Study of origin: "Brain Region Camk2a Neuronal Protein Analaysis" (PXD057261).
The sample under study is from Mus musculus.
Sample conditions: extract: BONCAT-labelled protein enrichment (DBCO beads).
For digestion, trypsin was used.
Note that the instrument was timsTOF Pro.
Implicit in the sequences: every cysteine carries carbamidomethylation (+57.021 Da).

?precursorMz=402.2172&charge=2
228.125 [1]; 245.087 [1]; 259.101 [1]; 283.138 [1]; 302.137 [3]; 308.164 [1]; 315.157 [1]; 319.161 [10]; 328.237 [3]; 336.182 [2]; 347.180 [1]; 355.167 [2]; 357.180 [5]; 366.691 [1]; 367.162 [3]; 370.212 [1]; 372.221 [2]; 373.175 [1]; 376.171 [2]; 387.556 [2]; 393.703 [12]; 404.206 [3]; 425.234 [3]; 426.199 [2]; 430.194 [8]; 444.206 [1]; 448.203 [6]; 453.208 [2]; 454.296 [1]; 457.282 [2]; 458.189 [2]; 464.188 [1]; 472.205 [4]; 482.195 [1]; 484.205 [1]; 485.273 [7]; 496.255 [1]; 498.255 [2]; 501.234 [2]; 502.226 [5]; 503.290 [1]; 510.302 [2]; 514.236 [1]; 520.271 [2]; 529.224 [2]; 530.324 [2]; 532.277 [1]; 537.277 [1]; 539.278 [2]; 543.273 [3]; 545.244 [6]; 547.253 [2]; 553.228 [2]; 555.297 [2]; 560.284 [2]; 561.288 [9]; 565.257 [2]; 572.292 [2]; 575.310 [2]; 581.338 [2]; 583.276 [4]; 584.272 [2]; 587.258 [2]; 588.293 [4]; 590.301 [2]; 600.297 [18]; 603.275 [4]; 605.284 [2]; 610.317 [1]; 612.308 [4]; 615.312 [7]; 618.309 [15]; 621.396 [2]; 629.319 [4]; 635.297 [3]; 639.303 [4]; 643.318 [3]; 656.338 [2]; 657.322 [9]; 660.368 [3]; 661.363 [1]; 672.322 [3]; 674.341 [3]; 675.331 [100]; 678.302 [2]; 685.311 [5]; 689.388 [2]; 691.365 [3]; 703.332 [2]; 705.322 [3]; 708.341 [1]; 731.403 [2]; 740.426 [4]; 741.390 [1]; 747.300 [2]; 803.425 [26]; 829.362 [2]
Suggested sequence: KGGLEDGK (prob. 99%)
Modified residues: none
Precursor mass error: +1.7 ppm
Explained intensity: 55%
Protein: Disks large-associated protein 4 (Dlgap4, B1AZP2)
Residues: 171-178
Precursor neutral mass: 802.420 Da
Order taken from the database: none
Assigned peaks: 302.137 -> y3-NH3; 319.161 -> y3; 393.703 -> parent-NH3++; 430.194 -> y4-H2O; 448.203 -> y4; 485.273 -> b5; 543.273 -> y5-H2O; 561.288 -> y5; 583.276 -> b6-NH3; 600.297 -> b6; 618.309 -> y6; 657.322 -> b7; 675.331 -> y7; 803.425 -> parent